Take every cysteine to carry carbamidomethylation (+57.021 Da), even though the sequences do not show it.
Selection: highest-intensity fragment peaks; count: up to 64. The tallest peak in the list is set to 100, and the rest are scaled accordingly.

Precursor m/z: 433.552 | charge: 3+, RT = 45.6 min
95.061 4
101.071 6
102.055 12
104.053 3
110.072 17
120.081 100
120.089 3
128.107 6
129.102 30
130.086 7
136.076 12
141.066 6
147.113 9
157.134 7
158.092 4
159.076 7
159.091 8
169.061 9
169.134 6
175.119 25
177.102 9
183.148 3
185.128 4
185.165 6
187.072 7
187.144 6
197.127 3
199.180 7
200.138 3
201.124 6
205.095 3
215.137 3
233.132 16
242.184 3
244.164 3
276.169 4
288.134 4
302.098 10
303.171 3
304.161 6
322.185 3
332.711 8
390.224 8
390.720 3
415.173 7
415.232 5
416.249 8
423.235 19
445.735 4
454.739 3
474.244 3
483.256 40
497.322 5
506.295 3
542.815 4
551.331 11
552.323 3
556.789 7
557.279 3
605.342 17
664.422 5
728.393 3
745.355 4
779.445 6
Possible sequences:
* EGFGEDLKTFR [99%]
PTMs: none
Molecular formula: C58H87N15O19
Theoretical neutral mass: 1297.6303 Da
Explained intensity: 52%
Stretches of unproven order: E1-G2, G4-E5
Assigned peaks: 120.08 (imm(F)) | 483.26 (y(8)++) | 175.12 (y(1)) | 423.24 (y(3)) | 102.06 (a(1)) | 551.33 (y(4)) | 302.10 (int GED) | 169.06 (b(2)-H2O) | 177.10 (int GF-CO) | 390.22 (y(6)++) | 332.71 (y(5)++) | 187.07 (b(2)) | 159.08 (a(2)) | 556.79 (y(9)++) | 779.45 (y(6)) | 158.09 (y(1)-NH3) | 276.17 (y(4)++) | 205.10 (int GF) | 322.19 (y(2)) | 242.18 (int LK)

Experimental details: Species listed for the study: Homo sapiens and Mus musculus. Experimental condition: strain: hiPSC-derived induced neurons; material: induced neurons; time: 3 weeks; extract: postsynaptic density fraction. The sample was digested using trypsin. Fragmentation: HCD; instrument: Q Exactive.